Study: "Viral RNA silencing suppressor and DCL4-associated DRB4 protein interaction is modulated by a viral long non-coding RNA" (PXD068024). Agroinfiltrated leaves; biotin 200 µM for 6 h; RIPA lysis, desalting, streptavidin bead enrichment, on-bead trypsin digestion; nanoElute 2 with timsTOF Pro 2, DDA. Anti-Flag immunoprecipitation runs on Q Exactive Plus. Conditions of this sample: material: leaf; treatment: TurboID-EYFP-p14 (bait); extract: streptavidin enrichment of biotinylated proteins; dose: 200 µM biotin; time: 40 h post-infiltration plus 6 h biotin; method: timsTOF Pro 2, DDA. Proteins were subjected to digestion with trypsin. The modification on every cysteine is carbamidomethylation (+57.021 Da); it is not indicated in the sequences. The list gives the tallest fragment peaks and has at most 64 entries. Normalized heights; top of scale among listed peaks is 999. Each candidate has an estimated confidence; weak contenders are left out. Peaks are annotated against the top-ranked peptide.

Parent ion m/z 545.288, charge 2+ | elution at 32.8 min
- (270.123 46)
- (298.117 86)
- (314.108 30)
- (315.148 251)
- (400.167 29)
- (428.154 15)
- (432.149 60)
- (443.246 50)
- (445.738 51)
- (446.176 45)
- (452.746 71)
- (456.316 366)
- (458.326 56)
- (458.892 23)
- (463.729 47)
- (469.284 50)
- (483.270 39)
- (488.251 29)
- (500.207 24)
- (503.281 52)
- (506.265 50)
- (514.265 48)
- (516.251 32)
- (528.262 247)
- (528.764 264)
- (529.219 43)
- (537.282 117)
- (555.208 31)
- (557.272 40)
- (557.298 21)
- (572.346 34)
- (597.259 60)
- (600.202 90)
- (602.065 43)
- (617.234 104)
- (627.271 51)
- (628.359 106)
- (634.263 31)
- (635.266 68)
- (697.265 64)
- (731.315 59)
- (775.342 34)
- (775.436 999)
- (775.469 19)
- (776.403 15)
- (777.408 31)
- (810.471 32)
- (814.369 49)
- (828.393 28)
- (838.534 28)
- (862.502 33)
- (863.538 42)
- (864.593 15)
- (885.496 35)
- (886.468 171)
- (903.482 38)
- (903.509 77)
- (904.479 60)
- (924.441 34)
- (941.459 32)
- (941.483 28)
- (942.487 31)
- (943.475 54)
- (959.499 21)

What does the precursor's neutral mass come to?
The value is 1088.561 Da, the product of (m/z − 1.00728) and 2.

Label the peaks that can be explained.
456.316 is y4, 628.359 is y6 +GD, 775.436 is y7 +F, 903.482 is y8 +Q, 315.148 is b2 +WQ, 634.263 is b5 +FGD, 731.315 is b6 +P, 943.475 is b8 +VL, 885.496 is y8-H2O, 886.468 is y8-NH3, 443.246 is y8-H2O 2+, 298.117 is b2-NH3, 617.234 is b5-NH3

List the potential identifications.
{"WQFGDPVLK": 0.99}

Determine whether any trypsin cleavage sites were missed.
None were missed.